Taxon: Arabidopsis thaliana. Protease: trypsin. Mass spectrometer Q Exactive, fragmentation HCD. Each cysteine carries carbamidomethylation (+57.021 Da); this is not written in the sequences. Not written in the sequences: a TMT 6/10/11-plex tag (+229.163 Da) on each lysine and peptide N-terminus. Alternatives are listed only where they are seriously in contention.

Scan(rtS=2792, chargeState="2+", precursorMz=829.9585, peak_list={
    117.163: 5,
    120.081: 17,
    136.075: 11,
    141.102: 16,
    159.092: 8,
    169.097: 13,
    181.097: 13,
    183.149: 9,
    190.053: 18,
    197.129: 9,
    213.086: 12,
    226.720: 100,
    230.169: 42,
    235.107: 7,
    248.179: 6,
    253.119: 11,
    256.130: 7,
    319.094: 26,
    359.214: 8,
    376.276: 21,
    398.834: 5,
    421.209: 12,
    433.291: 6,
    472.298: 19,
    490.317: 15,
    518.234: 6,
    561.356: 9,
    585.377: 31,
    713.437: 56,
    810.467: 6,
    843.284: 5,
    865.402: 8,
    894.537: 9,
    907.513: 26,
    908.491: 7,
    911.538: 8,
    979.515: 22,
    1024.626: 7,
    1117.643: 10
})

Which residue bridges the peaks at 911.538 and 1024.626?
With a residue mass of 113.084, leucine or isoleucine (L/I) matches the gap of 113.088.

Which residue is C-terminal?
Phenylalanine, written F.

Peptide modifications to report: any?
No modification to report.

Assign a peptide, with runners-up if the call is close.
  EIIQPTIVDPASF: 99%

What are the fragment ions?
F immonium (120.081), whole tag (230.169), y2-H2O (235.107), y2 (253.119), int. PAS (256.130), b1 (359.214), y4 (421.209), b2 (472.298), b3 (585.377), b4 (713.437), b6 (911.538), b7 (1024.626)

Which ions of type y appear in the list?
y2 and y4.

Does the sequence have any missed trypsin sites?
Count: 0.